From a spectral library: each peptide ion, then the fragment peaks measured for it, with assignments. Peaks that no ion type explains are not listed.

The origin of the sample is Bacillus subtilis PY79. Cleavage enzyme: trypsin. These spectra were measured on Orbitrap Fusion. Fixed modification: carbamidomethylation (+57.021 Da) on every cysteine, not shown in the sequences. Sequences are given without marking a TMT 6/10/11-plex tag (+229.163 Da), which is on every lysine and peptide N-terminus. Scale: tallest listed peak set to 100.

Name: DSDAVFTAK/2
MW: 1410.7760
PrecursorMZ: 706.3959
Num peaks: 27
120.081 4 imm(F)
230.171 64 intact tag
274.104 4 SDA internal
345.198 24 b1
376.277 33 y1
404.236 7 a2
432.231 8 b2
447.314 24 y2
529.247 4 b3-H2O
547.258 100 b3
548.362 25 y3
590.300 7 a4
618.295 67 b4
689.369 22 a5
695.431 36 y4
717.364 54 b5
794.500 10 y5
836.438 10 a6
864.432 30 b6
865.537 21 y6
937.484 3 a7
947.470 13 b7-H2O
965.480 15 b7
980.562 4 y7
1018.506 5 b8-H2O
1036.518 6 b8
1067.597 12 y8
How sure: confident

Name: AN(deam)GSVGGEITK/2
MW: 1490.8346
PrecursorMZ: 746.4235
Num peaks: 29
230.171 100 intact tag
273.213 16 a1
301.208 17 b1
376.277 34 y1
416.236 53 b2
473.257 12 b3
477.325 32 y2
532.295 19 a4
542.279 4 b4-H2O
560.290 41 b4
590.409 19 y3
631.363 18 a5
659.359 21 b5
716.380 15 b6
719.453 6 y4
737.421 8 precursor-H2O(2+)
773.401 15 b7
776.474 10 y5
833.496 36 y6
874.450 21 a8
902.444 60 b8
932.563 10 y7
987.531 8 a9
1015.528 19 b9
1019.596 6 y8
1076.617 34 y9
1098.569 5 b10-H2O
1116.576 8 b10
1191.645 15 y10
How sure: confident

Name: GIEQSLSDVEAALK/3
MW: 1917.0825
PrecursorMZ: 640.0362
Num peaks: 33
173.129 10 SL-CO internal
187.108 8 DV-CO internal
201.124 8 SL internal
203.067 3 SD internal
215.103 4 DV internal
229.119 8 VE internal
230.171 40 intact tag
287.193 4 b1
372.282 6 a2
376.277 98 y1
400.277 15 b2
489.361 67 y2
501.326 4 a3
529.320 36 b3
560.399 53 y3
629.384 7 a4
631.436 46 y4
657.379 51 b4
716.417 9 a5
726.401 91 b5-H2O
742.468 7 y5-H2O
744.411 83 b5
760.479 36 y5
829.498 8 a6
839.484 25 b6-H2O
857.495 29 b6
859.548 5 y6
926.516 7 b7-H2O
944.526 21 b7
974.573 4 y7
1041.538 11 b8-H2O
1059.554 100 b8
1158.619 5 b9
How sure: confident

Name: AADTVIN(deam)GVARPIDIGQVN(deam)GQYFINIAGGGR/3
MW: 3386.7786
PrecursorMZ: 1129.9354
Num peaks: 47
175.119 7 y1
186.088 4 GQ internal
228.135 5 QV internal
230.171 34 intact tag
273.213 12 a1
301.115 4 N(deam)GQ internal
301.208 19 b1
326.172 11 PID internal
344.250 4 a2
346.184 5 y4
372.245 10 b2
384.236 6 GVAR internal
417.221 7 y5
487.273 53 b3
530.306 4 y6
570.311 4 b4-H2O
588.321 34 b4
627.323 5 y7-NH3
644.350 8 y7
659.394 11 a5
669.379 5 b5-H2O
687.390 35 b5
757.435 5 y8
800.474 20 b6
904.503 6 y9
915.501 34 b7
972.521 8 b8
1071.589 5 b9
1235.623 5 y12-NH3
1252.646 100 y12
1298.729 7 b11
1367.673 14 y13
1623.895 34 b14
1764.904 8 y17
1793.990 6 b16
1894.061 8 a17
1922.057 23 b17
1993.133 4 a18
2021.127 10 b18
2136.153 26 b19
2321.234 8 b21
2456.285 8 y24-NH3
2473.298 52 y24
2484.299 5 b22
2570.297 5 y25-H2O
2588.321 10 y25
3387.792 21 precursor
How sure: confident